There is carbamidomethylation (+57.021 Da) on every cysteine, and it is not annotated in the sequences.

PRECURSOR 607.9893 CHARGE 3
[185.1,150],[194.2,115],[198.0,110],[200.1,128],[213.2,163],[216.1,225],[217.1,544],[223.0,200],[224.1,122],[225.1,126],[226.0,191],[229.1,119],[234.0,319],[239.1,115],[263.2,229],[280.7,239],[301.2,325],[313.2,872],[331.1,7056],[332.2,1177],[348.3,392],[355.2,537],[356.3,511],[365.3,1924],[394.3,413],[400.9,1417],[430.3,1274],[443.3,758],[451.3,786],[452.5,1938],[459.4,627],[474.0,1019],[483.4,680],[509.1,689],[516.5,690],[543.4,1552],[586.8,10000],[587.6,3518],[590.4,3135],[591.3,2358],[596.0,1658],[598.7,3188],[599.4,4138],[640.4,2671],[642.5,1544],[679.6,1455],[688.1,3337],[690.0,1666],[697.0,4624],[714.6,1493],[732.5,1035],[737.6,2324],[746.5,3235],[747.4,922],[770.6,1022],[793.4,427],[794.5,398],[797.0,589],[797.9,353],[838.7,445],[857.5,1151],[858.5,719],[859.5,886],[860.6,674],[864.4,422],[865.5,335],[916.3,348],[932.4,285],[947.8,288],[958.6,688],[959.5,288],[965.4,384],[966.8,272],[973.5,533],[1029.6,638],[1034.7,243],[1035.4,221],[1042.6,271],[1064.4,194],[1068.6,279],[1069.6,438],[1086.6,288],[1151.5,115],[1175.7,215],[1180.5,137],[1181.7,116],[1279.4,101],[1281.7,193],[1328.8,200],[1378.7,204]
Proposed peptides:
1. (+26.02)-RGDKYM(+15.99)ATSQVLVPSK: 0.80
Neutral mass: 1820.946 Da
Fragment annotation:
331.1 → y3+
697.0 → b12++
688.1 → b12-H2O++
746.5 → b13++
640.4 → b11++
737.6 → b13-H2O++
543.4 → y5+
642.5 → y6+
430.3 → y4+
857.5 → y8+
770.6 → y7+
313.2 → y3-H2O+
858.5 → y8+ 13C
958.6 → y9+
1029.6 → y10+
217.1 → y2-NH3+
355.2 → b3+
793.4 → b6+
864.4 → b7+
965.4 → b8+
234.0 → y2+
959.5 → y9+ 13C
1180.5 → b10+
1181.7 → b10+ 13C

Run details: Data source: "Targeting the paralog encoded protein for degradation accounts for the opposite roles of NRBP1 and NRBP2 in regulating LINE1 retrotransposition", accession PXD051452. The origin of the sample is Homo sapiens. Conditions of this sample: strain: MCF-7; material: cells; extract: immunoprecipitate, in-gel trypsin digest. Protease for the digest: trypsin. Low-resolution MS/MS; allow 0.5 m/z on fragment masses.